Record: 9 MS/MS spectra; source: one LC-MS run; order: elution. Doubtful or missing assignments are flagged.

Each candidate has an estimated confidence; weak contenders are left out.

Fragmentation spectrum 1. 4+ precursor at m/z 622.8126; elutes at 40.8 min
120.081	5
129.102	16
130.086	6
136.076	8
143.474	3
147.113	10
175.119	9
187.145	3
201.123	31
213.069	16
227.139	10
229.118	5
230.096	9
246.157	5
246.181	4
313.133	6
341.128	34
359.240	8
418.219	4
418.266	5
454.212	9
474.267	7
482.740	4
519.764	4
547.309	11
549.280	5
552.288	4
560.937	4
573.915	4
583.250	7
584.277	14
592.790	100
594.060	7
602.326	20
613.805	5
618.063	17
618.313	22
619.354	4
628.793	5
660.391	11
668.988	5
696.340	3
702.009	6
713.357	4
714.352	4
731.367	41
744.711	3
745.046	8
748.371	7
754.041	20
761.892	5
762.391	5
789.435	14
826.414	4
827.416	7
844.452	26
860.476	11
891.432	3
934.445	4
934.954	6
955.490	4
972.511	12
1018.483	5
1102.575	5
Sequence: DLK(fo)VHSEEYEKNQAEIEATVK - 0.80
Peaks accounted for:
129.102  y1-H2O
130.086  y1-NH3
136.076  imm. Y
147.113  y1
201.123  a2
229.118  b2
246.181  y2
418.266  y4
547.309  y5
618.313  precursor-H2O^4
660.391  y6
668.988  y17^3
702.009  y18^3
754.041  y19^3
761.892  y13^2
762.391  y13^2+i
789.435  y7
826.414  y14^2
860.476  y8
934.445  y16^2
934.954  y16^2+i
1102.575  y10

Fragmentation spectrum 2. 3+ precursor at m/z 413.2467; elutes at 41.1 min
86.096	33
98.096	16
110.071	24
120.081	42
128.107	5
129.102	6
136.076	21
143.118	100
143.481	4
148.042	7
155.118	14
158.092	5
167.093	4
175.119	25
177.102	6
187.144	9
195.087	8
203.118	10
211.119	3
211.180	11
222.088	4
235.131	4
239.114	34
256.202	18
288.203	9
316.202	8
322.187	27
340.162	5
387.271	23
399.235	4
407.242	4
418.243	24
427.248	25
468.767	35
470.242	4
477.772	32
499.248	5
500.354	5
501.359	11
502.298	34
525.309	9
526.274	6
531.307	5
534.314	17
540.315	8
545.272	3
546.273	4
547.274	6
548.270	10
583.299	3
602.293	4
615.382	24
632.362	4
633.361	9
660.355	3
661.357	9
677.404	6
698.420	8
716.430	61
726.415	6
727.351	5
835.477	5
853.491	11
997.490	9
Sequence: (cam)-LITHTLDVIR - 0.85
Elemental formula: C55H96N16O16
Error: -0.6 ppm
Matched intensity: 63%
Species: Caenorhabditis elegans
Peaks accounted for:
86.096  imm. L/I
110.071  imm. H
143.118  a1
158.092  y1-NH3
175.119  y1
211.119  internal-TH-CO
239.114  internal-TH
256.202  a2
288.203  y2
340.162  internal-THT
387.271  y3
407.242  precursor-H2O^3
418.243  y7-H2O^2
427.248  y7^2
468.767  y8-H2O^2
477.772  y8^2
502.298  y4
525.309  y9-H2O^2
534.314  y9^2
615.382  y5
698.420  y6-H2O
716.430  y6
835.477  y7-H2O
853.491  y7

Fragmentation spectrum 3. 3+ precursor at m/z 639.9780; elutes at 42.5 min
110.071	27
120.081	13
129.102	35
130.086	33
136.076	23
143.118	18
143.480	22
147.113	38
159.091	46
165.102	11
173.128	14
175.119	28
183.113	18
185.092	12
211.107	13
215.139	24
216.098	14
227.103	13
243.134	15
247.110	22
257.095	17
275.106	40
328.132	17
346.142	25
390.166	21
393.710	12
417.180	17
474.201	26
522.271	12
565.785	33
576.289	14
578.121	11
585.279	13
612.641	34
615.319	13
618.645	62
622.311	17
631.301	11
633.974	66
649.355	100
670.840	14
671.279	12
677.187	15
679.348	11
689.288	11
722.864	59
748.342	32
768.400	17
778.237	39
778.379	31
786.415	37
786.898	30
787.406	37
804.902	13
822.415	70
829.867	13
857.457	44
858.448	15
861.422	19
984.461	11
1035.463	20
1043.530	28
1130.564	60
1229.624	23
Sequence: (+26)-M(ox)TAQSQVSWAHPEYIK - 0.75
Peaks accounted for:
110.071  imm. H
129.102  y1-H2O
130.086  y1-NH3
136.076  imm. Y
147.113  y1
159.091  imm. W
211.107  b2-CH4SO
216.098  internal-QS
227.103  internal-PE
247.110  a2
257.095  b2-H2O
275.106  b2
328.132  b3-H2O
346.142  b3
390.166  internal-PEY
393.710  y6^2
474.201  b4
522.271  y8^2
565.785  y9^2
615.319  y10^2
618.645  precursor-CH4SO^3
633.974  precursor-H2O^3
649.355  y5
670.840  y11-NH3^2
671.279  b6-H2O
679.348  y11^2
689.288  b6
722.864  y12^2
748.342  b13^2
768.400  y6-H2O
778.379  y13-NH3^2
786.415  y6
786.898  y13^2
787.406  y13^2+i
822.415  y14^2
829.867  b14^2
857.457  y7
1043.530  y8
1130.564  y9
1229.624  y10

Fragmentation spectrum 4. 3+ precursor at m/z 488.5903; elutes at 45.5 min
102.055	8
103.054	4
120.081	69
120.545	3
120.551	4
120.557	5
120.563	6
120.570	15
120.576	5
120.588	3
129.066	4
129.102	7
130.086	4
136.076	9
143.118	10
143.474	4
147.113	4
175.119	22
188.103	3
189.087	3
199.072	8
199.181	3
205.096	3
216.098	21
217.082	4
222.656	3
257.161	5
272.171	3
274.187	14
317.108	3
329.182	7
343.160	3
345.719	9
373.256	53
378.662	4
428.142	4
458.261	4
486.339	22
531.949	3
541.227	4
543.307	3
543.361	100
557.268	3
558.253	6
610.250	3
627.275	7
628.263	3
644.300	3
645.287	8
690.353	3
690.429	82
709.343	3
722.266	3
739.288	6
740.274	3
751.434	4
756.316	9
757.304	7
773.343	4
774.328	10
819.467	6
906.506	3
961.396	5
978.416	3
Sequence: TNIN(deam)NSEFGIVVR - 0.60; TNINN(deam)SEFGIVVR - 0.40
Localization is not certain.
Species: Caenorhabditis elegans
Peaks accounted for (first sequence):
102.055  imm. E
120.081  imm. F
175.119  y1
188.103  a2
189.087  internal-SE-CO
199.072  b2-NH3
205.096  internal-FG
216.098  b2
217.082  internal-SE
257.161  y2-NH3
274.187  y2
317.108  internal-N(deam)NS
329.182  b3
343.160  internal-NIN(deam)
345.719  y6^2
373.256  y3
486.339  y4
541.227  b5-NH3
543.361  y5
558.253  b5
627.275  b6-H2O
628.263  b6-NH3
645.287  b6
690.429  y6
756.316  b7-H2O
757.304  b7-NH3
774.328  b7
819.467  y7
906.506  y8
961.396  b9-NH3
978.416  b9

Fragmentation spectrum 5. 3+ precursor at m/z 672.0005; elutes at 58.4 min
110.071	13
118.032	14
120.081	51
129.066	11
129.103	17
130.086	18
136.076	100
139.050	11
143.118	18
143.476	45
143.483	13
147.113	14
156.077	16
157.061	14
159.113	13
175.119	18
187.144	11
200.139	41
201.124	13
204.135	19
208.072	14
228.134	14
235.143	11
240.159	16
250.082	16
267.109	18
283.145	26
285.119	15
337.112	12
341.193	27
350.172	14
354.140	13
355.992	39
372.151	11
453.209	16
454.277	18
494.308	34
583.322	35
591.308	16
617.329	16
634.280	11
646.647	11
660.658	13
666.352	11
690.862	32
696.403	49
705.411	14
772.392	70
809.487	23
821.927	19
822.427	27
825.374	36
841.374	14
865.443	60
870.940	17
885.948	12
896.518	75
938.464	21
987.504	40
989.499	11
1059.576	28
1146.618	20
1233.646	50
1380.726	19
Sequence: (ac)-NQSVYFSSYSLLELHGK - 0.90
Elemental formula: C92H136N22O29
Error: -2.3 ppm
Matched intensity: 61%
Species: Caenorhabditis elegans
Peaks accounted for:
110.071  imm. H
120.081  imm. F
129.066  a1
129.103  y1-H2O
130.086  y1-NH3
136.076  imm. Y
147.113  y1
157.061  b1
201.124  internal-SL
204.135  y2
267.109  b2-H2O
285.119  b2
341.193  y3
350.172  internal-SVY
354.140  b3-H2O
372.151  b3
453.209  b4-H2O
454.277  y4
583.322  y5
617.329  y11^2
634.280  b5
690.862  y12^2
696.403  y6
772.392  y13^2
809.487  y7
821.927  y14^2
822.427  y14^2+i
865.443  y15^2
896.518  y8
1059.576  y9
1146.618  y10
1233.646  y11
1380.726  y12

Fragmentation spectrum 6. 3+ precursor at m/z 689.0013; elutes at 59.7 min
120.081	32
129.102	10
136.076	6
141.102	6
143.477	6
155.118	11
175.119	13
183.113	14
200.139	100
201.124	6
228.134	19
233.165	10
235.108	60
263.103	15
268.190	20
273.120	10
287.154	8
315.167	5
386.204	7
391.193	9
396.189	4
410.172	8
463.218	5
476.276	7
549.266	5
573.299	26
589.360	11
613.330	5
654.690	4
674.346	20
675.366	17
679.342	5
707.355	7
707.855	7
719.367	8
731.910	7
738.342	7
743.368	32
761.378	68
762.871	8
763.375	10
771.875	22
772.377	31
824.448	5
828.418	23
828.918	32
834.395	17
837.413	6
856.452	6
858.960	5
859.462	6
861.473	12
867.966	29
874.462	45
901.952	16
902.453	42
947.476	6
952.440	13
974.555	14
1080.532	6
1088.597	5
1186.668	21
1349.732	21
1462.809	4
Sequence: DFFIEYLK(cam)DVNENYAK - 0.20; DFFIE(cam)YLKDVNENYAK - 0.10
Localization is not certain.
Peaks accounted for (first sequence):
120.081  imm. F
129.102  y1-H2O
136.076  imm. Y
200.139  y2-H2O
201.124  y2-NH3
235.108  a2
263.103  b2
410.172  b3
707.355  y11^2
707.855  y11^2+i
738.342  y6
762.871  y12-H2O^2
763.375  y12-H2O^2+i
771.875  y12^2
772.377  y12^2+i
828.418  y13^2
828.918  y13^2+i
837.413  y7
901.952  y14^2
952.440  y8

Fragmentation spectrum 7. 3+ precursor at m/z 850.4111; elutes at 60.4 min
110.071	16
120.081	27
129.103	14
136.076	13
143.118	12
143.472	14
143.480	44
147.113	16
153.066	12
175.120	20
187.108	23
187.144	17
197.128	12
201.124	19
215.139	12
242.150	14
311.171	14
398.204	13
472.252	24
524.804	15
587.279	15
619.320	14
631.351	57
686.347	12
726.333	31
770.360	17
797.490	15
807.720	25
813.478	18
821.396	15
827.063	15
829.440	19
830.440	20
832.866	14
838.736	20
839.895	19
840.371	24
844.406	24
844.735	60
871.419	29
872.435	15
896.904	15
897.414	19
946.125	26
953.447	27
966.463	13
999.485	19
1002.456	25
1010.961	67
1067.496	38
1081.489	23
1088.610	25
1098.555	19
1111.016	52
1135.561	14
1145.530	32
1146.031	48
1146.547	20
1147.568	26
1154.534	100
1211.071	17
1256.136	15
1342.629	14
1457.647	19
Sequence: AGLSSIDLLALDEDVQGQVSESHK, carrying a potassium ion in place of a proton (+37.956 Da) at an undetermined site - 0.90
Species: Caenorhabditis elegans
Peaks accounted for:
110.071  imm. H
129.103  y1-H2O
147.113  y1
187.108  internal-VS
201.124  internal-LS
242.150  b3
311.171  b4-H2O
398.204  b5-H2O
587.279  y5
686.347  y6
807.720  y22^3
840.371  y15^2
844.406  precursor-H2O^3
844.735  precursor-NH3^3
871.419  y8
896.904  y16^2
897.414  y16^2+i
953.447  y17^2
999.485  y9
1002.456  y18-NH3^2
1010.961  y18^2
1067.496  y19^2
1098.555  y10
1111.016  y20^2
1145.530  y21-H2O^2
1146.031  y21-NH3^2
1154.534  y21^2
1211.071  y22^2
1342.629  y12

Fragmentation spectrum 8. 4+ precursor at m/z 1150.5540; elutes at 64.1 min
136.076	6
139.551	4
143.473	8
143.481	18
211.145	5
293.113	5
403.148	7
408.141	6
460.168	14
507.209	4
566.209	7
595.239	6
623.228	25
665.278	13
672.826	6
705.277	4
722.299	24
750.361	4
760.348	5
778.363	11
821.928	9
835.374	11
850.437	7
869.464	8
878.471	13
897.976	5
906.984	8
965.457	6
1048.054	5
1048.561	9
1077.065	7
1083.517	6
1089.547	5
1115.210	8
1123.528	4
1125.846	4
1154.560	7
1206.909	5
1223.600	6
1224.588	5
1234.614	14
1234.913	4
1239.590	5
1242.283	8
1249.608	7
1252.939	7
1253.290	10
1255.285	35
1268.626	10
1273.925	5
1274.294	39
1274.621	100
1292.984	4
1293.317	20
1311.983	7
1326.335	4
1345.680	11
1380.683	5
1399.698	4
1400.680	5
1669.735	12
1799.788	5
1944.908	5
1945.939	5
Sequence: ASDEYVLPPLEANDLDEHLIGK(cm)LPIEPNEMDQTLANM(ox)FDK - 0.30
Peaks accounted for:
136.076  imm. Y
403.148  b4
408.141  internal-DEY
507.209  internal-DEYV
566.209  b5
665.278  b6
760.348  b7-H2O
778.363  b7
835.374  y14^2
1083.517  y9
1154.560  y19^2
1239.590  b22^2
1242.283  y32^3
1274.621  y33^3
1399.698  b13
1669.735  y14
1944.908  y17-CH4SO

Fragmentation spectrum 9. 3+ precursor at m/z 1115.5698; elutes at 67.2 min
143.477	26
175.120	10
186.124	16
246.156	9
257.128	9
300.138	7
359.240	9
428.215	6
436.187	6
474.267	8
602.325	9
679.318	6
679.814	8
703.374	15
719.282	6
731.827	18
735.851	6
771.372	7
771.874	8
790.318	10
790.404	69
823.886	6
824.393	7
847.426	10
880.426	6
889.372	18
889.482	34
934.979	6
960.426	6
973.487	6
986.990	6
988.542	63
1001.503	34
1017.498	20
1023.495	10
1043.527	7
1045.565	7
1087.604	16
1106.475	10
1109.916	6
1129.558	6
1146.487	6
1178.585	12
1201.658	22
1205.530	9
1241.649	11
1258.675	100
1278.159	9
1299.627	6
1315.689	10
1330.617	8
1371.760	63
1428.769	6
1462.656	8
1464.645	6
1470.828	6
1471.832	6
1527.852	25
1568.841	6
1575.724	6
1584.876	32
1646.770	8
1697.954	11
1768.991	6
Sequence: (ac)-M(ox)KPGC(cam)EQFAVAADIALGGVLGNVVVSTQDIAR - 0.35; M(ox)K(ac)PGC(cam)EQFAVAADIALGGVLGNVVVSTQDIAR - 0.30
Localization is not certain.
Peaks accounted for (first sequence):
175.120  y1
246.156  y2
300.138  b2-H2O
359.240  y3
428.215  internal-QDIA
474.267  y4
602.325  y5
703.374  y6
719.282  internal-PGC(cam)EQF
790.404  y7
889.482  y8
988.542  y9
1087.604  y10
1129.558  b22^2
1201.658  y11
1241.649  y12-NH3
1258.675  y12
1278.159  b25^2
1371.760  y13
1470.828  y14
1471.832  y14+i
1527.852  y15
1584.876  y16
1697.954  y17
1768.991  y18

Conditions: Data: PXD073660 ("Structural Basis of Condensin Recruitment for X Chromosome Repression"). Biological source: Caenorhabditis elegans. The sample: treatment: BS3 cross-linking; dose: 0.5 mM BS3; extract: in-gel trypsin digest of cross-linked bands. Digestion was done with trypsin. MS used: Orbitrap Ascend.